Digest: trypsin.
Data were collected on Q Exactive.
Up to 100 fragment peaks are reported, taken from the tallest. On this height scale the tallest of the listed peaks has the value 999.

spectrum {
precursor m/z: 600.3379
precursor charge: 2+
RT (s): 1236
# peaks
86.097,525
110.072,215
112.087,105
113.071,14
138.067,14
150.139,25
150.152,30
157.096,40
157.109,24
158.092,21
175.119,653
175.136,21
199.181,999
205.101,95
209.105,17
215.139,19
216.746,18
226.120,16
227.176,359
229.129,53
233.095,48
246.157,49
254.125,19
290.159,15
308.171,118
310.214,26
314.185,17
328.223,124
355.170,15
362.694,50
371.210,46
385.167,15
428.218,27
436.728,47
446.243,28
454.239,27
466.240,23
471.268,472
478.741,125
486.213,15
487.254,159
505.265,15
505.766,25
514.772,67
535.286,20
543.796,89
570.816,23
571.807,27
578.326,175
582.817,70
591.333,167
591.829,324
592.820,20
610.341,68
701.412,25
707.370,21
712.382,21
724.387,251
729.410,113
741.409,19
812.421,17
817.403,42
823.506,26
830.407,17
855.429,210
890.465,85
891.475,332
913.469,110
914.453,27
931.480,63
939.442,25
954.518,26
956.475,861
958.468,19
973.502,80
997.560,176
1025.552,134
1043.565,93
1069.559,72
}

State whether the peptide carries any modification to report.
No reportable modification.

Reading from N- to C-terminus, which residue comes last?
Arginine [R].

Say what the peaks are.
y1 175.119
y2 246.157
y4 471.268
y5^2 314.185
y6 741.409
y6^2 371.210
y7^2 436.728
y8 973.502
y8^2 487.254
y9^2 543.796
b2 227.176
b3 328.223
b6 729.410
b8 954.518
b9 1025.552
y1-18 157.109
y1-17 158.092
y2-17 229.129
y4-17 454.239
y5-17 610.341
y6-17 724.387
y6-17^2 362.694
y7-17 855.429
y7-17^2 428.218
y8-17 956.475
y8-17^2 478.741
y9-17 1069.559
y9-17^2 535.286
b3-18 310.214
b6-17 712.382
a2 199.181
a6 701.412
a9 997.560
prec-18^2 591.333
prec-17^2 591.829
TM-28 internal 205.101
IT internal 215.139
PQ internal 226.120
TM internal 233.095
immonium L/I 86.097
immonium R-17 112.087

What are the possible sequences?
LITMNRPQAR (confidence 0.99)

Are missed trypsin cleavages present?
Zero missed sites.

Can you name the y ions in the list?
y1, y2, y4, y5, y6, y7, y8 and y9.

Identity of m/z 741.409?
m/z 741.409 is labelled y6, which refers to the last 6 residues (NRPQAR), charge 1+.